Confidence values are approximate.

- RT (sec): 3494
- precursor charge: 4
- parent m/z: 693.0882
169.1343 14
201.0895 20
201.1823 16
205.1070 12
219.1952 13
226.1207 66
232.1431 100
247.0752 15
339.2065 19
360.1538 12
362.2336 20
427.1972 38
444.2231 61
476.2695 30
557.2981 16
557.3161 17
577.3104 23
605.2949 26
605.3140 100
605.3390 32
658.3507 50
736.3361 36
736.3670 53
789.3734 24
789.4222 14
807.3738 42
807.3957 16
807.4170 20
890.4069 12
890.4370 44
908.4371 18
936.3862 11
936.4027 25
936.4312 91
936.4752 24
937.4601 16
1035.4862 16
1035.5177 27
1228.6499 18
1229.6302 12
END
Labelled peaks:
232.1431	y2
247.0752	int MD
360.1538	int DFP
362.2336	b1
427.1972	y4-NH3
444.2231	y4
476.2695	b2
557.2981	y5
605.3140	b3
658.3507	y6
736.3670	b4
789.3734	b5-H2O
807.3957	b5
890.4370	y8
908.4371	a6
936.4312	b6
1035.5177	b7
1228.6499	y11
Suggested sequence: [iTRAQ8plex]-GNEMAEVLMDFPQLTMTLPDGR
Confidence: very high
Runners-up: none found
Modifications: an iTRAQ 8-plex tag on the N-terminus | Error: -9.1 ppm | Bonds covered: 13 of 21 | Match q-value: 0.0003 | Taxon: Arachis hypogaea | Neutral mass: 2768.324 Da

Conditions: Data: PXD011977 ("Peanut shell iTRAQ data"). The sample material stems from Arachis hypogaea. The sample: run type: fraction series; material: shell; extract: high-pH reversed-phase peptide fraction; itraq channels: mixed treatment conditions. Proteins were digested with trypsin. Mass spectrometer: TripleTOF 5600.